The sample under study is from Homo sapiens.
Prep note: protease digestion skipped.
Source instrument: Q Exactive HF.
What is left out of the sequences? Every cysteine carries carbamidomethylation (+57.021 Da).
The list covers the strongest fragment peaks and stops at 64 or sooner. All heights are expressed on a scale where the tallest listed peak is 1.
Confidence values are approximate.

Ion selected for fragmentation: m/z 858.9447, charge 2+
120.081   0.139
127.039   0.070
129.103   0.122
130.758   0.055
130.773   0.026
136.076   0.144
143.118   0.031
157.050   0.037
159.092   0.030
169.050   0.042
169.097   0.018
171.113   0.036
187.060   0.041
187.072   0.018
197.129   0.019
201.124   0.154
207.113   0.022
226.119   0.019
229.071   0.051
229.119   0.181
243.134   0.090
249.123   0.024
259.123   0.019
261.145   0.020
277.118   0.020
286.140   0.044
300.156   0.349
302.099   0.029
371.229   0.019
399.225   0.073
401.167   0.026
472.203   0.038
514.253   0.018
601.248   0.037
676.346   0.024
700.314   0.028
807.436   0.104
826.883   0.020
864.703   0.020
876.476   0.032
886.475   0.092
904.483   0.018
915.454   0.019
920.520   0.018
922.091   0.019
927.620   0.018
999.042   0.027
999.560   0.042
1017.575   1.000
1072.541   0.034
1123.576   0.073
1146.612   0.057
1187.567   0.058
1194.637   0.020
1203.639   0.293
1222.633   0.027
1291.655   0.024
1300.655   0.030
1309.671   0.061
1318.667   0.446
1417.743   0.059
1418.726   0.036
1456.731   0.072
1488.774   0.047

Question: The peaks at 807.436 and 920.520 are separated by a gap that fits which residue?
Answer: The spacing of 113.084 matches leucine or isoleucine (L/I), whose residue mass is 113.084.

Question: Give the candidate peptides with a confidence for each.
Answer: DIAVDGEPLGRVSFEL (0.99)

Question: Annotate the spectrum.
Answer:
m/z 120.081: Imm-F
m/z 143.118: int. AV-CO
m/z 171.113: int. AV
m/z 187.072: int. GE
m/z 201.124: a2
m/z 229.119: b2
m/z 243.134: y2-H2O
m/z 249.123: int. FE-CO
m/z 261.145: y2
m/z 277.118: int. FE
m/z 286.140: int. AVD
m/z 300.156: b3
m/z 302.099: int. DGE
m/z 371.229: a4
m/z 399.225: b4
m/z 401.167: int. VDGE
m/z 514.253: b5
m/z 700.314: b7
m/z 807.436: y7
m/z 920.520: y8
m/z 999.560: y9-H2O
m/z 1017.575: y9
m/z 1123.576: b11
m/z 1146.612: y10
m/z 1203.639: y11
m/z 1222.633: b12
m/z 1291.655: b13-H2O
m/z 1300.655: y12-H2O
m/z 1309.671: b13
m/z 1318.667: y12
m/z 1417.743: y13
m/z 1456.731: b14
m/z 1488.774: y14

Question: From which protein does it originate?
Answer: Peptidyl-prolyl cis-trans isomerase A (PPIA, P62937), residues 9 to 24.

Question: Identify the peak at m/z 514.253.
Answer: Ion b5 is the peak at m/z 514.253: the first 5 residues (DIAVD), charge 1+.

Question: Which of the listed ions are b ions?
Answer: b2, b3, b4, b5, b7, b11, b12, b13 and b14.

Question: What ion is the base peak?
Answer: m/z 1017.575, ion y9, the last 9 residues (PLGRVSFEL), charge 1+.